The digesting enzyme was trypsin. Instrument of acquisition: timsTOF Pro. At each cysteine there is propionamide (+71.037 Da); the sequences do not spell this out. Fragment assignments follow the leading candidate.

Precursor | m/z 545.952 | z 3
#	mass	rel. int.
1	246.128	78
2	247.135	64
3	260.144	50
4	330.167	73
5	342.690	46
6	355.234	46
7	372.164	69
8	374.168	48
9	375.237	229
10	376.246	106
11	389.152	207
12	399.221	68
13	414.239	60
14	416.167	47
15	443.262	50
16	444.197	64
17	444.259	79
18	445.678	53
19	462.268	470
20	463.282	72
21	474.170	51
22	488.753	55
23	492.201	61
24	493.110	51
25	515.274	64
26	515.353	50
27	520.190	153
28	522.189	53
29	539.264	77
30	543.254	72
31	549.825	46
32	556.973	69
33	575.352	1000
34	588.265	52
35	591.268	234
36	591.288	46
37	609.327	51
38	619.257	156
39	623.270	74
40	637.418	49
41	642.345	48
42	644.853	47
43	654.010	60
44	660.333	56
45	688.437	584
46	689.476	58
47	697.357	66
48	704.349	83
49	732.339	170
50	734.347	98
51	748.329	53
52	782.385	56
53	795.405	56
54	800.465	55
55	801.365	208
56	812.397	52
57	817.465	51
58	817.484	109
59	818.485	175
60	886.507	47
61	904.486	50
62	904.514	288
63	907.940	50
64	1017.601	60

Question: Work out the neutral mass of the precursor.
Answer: 1634.834 Da. Working: subtract the proton mass 1.00728 from the m/z, then multiply by 3.

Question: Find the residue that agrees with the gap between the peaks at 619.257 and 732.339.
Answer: Gap of 113.082 observed, consistent with residue mass 113.084 for leucine or isoleucine (L/I).

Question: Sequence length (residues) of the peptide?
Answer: Peptide length = 14 residues.

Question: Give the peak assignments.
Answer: 246.128 a2, 330.167 int ISE, 375.237 y3, 389.152 b3, 444.259 y4-H2O, 462.268 y4, 520.190 b4, 549.825 y10-H2O++, 575.352 y5, 591.268 a5, 619.257 b5, 688.437 y6, 704.349 a6, 732.339 b6, 801.365 b7-H2O, 817.484 y7, 886.507 y8-H2O, 904.514 y8, 1017.601 y9

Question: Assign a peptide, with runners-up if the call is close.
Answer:
  CVDMVISELISTVR (prob. 99%)